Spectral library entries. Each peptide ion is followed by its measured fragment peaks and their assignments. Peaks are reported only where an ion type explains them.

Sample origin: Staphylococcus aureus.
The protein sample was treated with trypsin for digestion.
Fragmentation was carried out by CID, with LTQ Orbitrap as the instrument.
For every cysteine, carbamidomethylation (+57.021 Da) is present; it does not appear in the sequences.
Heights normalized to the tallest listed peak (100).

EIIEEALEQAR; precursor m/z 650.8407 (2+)
215.1389:8% "a2"
243.1337:14% "b2"
246.1559:16% "y2"
330.1292:6% "int EEA"
338.2076:10% "b3-H2O"
356.2181:5% "b3"
372.1768:7% "int IEE"
374.2145:45% "y3"
467.2502:8% "b4-H2O"
473.2354:5% "y8^2+"
485.2585:10% "b4"
503.2573:100% "y4"
529.7776:30% "y9^2+"
596.2926:15% "b5-H2O"
614.3033:15% "b5"
616.3411:62% "y5"
641.8352:28% "parent-H2O^2+"
667.3293:35% "b6-H2O"
685.3401:32% "b6"
687.3781:61% "y6"
780.4135:28% "b7-H2O"
798.4230:48% "b7"
816.4195:43% "y7"
909.4546:14% "b8-H2O"
927.4651:38% "b8"
945.4627:61% "y8"
1055.5237:23% "b9"
1058.5474:40% "y9"
1108.5507:10% "b10-H2O"
1126.5612:32% "b10"
Probability correct: 99%

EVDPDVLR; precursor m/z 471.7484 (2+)
175.1190:21% "y1"
229.1185:5% "b2"
288.2035:100% "y2"
300.1794:40% "y5^2+"
326.1348:11% "b3-H2O"
357.6937:17% "y6^2+"
387.2714:21% "y3"
462.7429:39% "parent-H2O^2+"
538.2145:18% "b5-H2O"
599.3506:26% "y5"
637.2834:92% "b6-H2O"
714.3790:23% "y6"
750.3638:11% "b7-H2O"
Probability correct: 95%

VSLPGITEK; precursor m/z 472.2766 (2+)
159.1129:2% "a2"
187.1078:6% "b2"
282.1815:29% "b3-H2O"
300.1920:3% "b3"
322.6845:4% "y6^2+"
377.2035:3% "y3"
379.2268:23% "y7^2+"
463.2716:12% "parent-H2O^2+"
547.3088:2% "y5"
567.3503:1% "b6"
644.3612:100% "y6"
757.4452:26% "y7"
844.4769:8% "y8"
Probability correct: 99%